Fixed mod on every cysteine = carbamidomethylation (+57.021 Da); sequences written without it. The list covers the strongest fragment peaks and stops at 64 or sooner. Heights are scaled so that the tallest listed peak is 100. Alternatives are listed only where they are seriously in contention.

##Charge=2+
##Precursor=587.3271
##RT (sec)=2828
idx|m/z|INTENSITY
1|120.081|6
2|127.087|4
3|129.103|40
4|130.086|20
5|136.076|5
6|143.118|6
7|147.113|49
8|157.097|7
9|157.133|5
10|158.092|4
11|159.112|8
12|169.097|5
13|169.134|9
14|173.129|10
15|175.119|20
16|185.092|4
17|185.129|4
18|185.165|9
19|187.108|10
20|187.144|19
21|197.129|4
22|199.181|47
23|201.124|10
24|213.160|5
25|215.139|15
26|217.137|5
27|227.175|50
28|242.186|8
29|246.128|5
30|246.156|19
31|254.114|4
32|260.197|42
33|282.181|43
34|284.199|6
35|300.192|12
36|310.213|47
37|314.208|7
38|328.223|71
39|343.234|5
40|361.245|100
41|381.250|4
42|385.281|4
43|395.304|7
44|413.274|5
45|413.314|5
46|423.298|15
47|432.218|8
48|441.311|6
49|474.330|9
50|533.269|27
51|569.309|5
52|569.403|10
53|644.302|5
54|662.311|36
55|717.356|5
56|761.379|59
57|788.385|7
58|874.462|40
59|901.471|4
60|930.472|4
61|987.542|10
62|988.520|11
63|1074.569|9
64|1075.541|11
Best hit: VSIIVETGEAR, secure
Elemental formula: C50H88N14O18 | Theoretical neutral mass: 1172.6401 Da | Precursor neutral mass: 1172.640 Da | Residues the ladder does not order: G8-E9
Interpreted peaks: y7 = 761.379; b3-H2O = 282.181; y8 = 874.462; y6 = 662.311; y5 = 533.269; y1 = 175.119; y2 = 246.156; b3 = 300.192; y9 = 987.542; b2 = 187.108; y10 = 1074.569; y4 = 432.218; a2 = 159.112; int SII = 314.208; b2-H2O = 169.097; b4 = 413.274; y6-H2O = 644.302; a4 = 385.281; y1-NH3 = 158.092

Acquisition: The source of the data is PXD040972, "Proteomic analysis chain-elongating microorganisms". Conditions of this sample: organism: Clostridium kluyveri-dominated enrichment culture; material: cell pellet; medium: mineral medium. Proteolytic enzyme: trypsin. The peptide ions were fragmented by HCD; the mass spectrometer was Q Exactive.